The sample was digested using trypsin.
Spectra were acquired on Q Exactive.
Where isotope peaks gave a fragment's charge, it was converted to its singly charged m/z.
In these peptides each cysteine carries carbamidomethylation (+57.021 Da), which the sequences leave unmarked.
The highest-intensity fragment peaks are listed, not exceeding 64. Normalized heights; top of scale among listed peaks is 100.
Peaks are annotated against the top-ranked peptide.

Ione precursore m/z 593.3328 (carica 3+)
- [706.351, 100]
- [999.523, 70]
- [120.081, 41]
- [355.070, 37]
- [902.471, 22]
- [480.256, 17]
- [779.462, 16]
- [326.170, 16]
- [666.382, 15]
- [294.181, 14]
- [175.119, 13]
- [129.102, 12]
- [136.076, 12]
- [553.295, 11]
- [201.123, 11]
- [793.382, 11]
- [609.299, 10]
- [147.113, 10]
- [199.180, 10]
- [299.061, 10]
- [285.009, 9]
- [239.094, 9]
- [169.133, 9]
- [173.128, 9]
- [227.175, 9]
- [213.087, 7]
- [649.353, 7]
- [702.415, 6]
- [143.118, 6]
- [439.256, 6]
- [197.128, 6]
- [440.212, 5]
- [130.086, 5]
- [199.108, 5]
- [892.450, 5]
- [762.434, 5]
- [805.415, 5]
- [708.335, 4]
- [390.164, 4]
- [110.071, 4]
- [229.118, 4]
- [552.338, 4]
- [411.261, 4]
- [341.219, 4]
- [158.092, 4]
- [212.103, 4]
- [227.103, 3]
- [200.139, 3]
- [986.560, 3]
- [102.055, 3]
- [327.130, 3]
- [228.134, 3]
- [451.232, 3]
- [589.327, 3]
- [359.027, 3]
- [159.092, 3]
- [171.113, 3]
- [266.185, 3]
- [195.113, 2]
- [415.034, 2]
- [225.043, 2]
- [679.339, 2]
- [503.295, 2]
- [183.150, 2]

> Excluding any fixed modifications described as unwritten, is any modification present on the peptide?
Nope.

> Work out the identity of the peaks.
- 706.351: y6+
- 999.523: y9+
- 120.081: immonium F
- 902.471: y8+
- 480.256: y4+
- 779.462: b7+
- 326.170: int(PDL)
- 666.382: b6+
- 294.181: int(PPV)
- 175.119: y1+
- 553.295: b5+
- 201.123: int(DL-CO)
- 609.299: y5+
- 199.180: a2+
- 169.133: int(PV-CO)
- 227.175: b2+
- 213.087: int(PD)
- 649.353: b6-NH3+
- 439.256: int(PDLI)
- 197.128: int(PV)
- 440.212: int(LNPD)
- 199.108: int(PE-CO)
- 762.434: b7-NH3+
- 805.415: y7+
- 229.118: int(DL)
- 341.219: b3+
- 158.092: y1-NH3+
- 212.103: int(NP)
- 227.103: int(PE)
- 200.139: int(LN-CO)
- 102.055: immonium E
- 327.130: int(NPD)
- 228.134: int(LN)
- 195.113: int(PP)

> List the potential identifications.
  ILNPDLIPPVPESAFR (99%)

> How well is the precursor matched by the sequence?
-0.5 ppm, based on a calculated m/z of 593.3331.

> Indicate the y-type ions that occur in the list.
y1, y4, y5, y6, y7, y8 and y9.

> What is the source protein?
Thrombospondin-1 (thbs1b, F1QL35), residues 60 to 75.